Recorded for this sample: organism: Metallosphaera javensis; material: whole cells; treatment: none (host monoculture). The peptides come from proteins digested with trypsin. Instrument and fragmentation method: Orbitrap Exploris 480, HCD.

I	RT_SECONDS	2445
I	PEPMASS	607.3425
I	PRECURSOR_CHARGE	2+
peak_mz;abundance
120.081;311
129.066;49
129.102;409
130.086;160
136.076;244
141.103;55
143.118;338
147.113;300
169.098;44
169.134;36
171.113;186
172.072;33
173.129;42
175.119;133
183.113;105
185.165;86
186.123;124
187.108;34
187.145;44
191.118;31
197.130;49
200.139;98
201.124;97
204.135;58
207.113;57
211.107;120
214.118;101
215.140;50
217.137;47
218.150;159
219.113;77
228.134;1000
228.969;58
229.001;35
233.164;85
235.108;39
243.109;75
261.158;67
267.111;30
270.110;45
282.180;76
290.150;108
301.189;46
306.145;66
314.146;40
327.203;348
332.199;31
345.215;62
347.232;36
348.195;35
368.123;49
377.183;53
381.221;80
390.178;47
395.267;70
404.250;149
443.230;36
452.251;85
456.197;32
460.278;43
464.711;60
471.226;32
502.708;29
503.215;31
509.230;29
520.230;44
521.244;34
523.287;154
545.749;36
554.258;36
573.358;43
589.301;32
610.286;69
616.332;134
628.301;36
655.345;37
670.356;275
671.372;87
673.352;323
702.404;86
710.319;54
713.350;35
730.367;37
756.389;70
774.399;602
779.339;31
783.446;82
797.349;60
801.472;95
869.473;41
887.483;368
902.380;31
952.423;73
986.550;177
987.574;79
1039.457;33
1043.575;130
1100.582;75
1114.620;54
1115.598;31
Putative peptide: VAGGGAVEIEIAK, probability 0.99
Modifications: none
Molecular formula: C53H92N14O18
Calculated mass: 1212.6714 Da
Error: -0.8 ppm
Backbone bonds with an ion: 9 of 12
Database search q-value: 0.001
Neutral mass: 1212.670 Da
Specificity: one end was not made by the enzyme
Marked peaks: y1-H2O+ (129.102), y1-NH3+ (130.086), a2+ (143.118), y1+ (147.113), b2+ (171.113), int GGG (172.072), a3+ (200.139), y2-NH3+ (201.124), y2+ (218.150), b3+ (228.134), int AGGG (243.109), y4+ (460.278), y5+ (573.358), y6+ (702.404), y7+ (801.472), y10+ (986.550), y11+ (1043.575), y12+ (1114.620)